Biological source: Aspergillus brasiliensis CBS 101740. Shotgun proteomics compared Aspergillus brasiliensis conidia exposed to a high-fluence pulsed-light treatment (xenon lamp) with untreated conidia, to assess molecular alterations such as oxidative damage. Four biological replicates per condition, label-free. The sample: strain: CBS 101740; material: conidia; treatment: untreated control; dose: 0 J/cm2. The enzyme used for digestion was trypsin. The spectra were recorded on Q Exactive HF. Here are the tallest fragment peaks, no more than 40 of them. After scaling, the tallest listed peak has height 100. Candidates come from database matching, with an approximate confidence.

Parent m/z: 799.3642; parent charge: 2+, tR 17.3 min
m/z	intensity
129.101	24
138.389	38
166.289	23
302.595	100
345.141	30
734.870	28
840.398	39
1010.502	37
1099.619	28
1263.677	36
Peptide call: NETNEGLDDNHALR - 60%
Measured neutral mass: 1596.714 Da
Ion assignments:
345.141  b3
840.398  y7
1010.502  y9